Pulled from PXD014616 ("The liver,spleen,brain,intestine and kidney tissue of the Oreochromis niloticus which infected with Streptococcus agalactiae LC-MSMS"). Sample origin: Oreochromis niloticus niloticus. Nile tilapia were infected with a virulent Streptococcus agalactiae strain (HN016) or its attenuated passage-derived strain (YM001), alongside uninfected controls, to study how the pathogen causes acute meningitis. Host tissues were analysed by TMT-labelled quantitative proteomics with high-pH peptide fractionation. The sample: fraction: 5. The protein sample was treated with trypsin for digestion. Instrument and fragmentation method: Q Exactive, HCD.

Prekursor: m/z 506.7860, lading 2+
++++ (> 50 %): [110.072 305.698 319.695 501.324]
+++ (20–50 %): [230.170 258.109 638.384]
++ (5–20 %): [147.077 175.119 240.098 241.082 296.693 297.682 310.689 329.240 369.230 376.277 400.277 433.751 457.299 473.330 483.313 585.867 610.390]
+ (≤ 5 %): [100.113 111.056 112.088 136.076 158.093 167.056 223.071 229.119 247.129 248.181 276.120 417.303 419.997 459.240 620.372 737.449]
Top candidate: [TMT6plex]-VATHVEQ
Confidence: high
Formula: C41[13C]4H74N11[15N]O14
Bond coverage: 6 of 6
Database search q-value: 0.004
Peptide ends: one end was not made by the enzyme
Order not fixed by the main ion series: none
Matched peaks: {"147.077": "y1", "276.120": "y2", "329.240": "b1", "400.277": "b2", "501.324": "b3", "638.384": "b4", "319.695": "b4++", "737.449": "b5", "369.230": "b5++", "433.751": "b6++", "258.109": "y2-H2O", "483.313": "b3-H2O", "620.372": "b4-H2O", "310.689": "b4-H2O++", "473.330": "a3", "610.390": "a4", "229.119": "internal VE", "110.072": "imm. H", "230.170": "tag ion"}